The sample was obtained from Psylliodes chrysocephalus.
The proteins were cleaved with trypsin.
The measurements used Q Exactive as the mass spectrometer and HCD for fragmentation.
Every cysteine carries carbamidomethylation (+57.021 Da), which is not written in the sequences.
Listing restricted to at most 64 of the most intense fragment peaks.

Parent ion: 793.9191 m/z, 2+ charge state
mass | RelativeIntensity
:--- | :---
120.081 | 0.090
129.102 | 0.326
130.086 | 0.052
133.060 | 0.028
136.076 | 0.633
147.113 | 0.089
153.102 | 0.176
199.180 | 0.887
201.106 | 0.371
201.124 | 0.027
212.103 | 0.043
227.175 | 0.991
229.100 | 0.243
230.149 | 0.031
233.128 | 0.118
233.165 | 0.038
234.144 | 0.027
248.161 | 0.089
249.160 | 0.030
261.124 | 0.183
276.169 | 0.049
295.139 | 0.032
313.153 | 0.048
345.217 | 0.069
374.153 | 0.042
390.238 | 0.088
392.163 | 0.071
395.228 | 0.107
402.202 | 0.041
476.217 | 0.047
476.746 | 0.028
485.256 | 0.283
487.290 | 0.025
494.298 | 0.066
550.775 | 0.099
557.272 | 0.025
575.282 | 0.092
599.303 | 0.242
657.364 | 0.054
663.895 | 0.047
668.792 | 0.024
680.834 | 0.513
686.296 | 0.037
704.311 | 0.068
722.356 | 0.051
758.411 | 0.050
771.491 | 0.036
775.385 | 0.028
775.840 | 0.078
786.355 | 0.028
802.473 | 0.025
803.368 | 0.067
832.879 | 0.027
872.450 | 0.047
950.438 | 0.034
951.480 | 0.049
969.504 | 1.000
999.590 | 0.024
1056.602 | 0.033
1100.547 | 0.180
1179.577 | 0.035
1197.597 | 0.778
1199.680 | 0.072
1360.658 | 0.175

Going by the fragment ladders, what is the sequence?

Since the precursor at m/z 793.9191 has charge 2+, its neutral mass is 1585.824 Da.

y-ion ladder, read starting at the C-terminus, from H2O plus a proton (19.018):
y1 147.113: +128.095 = K
y2 248.161: +101.048 = T
y3 395.228: +147.067 = F
y4 494.298: +99.070 = V
y5 657.364: +163.066 = Y
y6 758.411: +101.047 = T
y7 872.450: +114.039 = N
y8 969.504: +97.054 = P
y9 1100.547: +131.043 = M
y10 1197.597: +97.050 = P
y11 1360.658: +163.061 = Y
The last y ion falls 226.17 short of MH+, which corresponds to maybe L/I + L/I

Start at 1.007 (a proton) and follow the b series from the N-terminus:
b2 227.175: +226.168 = maybe L/I + L/I
b3 390.238: +163.063 = Y
b4 487.290: +97.052 = P

What the steps support is [226.168 Da]YPMPNTYVFTK; they leave the rest open.

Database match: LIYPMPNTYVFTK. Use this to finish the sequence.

- LI: calculated 226.168, observed 226.168
Total: 1585.821 Da calculated, 1585.824 Da from the precursor.

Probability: 99%
Peak identities: 147.113: y1 | 248.161: y2 | 395.228: y3 | 494.298: y4 | 657.364: y5 | 758.411: y6 | 872.450: y7 | 969.504: y8 | 485.256: y8^2+ | 1100.547: y9 | 550.775: y9^2+ | 1197.597: y10 | 599.303: y10^2+ | 1360.658: y11 | 680.834: y11^2+ | 227.175: b2 | 390.238: b3 | 487.290: b4 | 129.102: y1-H2O | 130.086: y1-NH3 | 230.149: y2-H2O | 476.746: y8-NH3^2+ | 1179.577: y10-H2O | 199.180: a2 | 201.106: internal PM-CO | 212.103: internal PN | 229.100: internal PM | 233.128: internal YP-CO | 261.124: internal YP | 295.139: internal PNT-H2O | 313.153: internal PNT | 392.163: internal YPM | 476.217: internal PNTY | 575.282: internal PNTYV | 704.311: internal PMPNTY | 722.356: internal PNTYVF | 120.081: immonium F | 136.076: immonium Y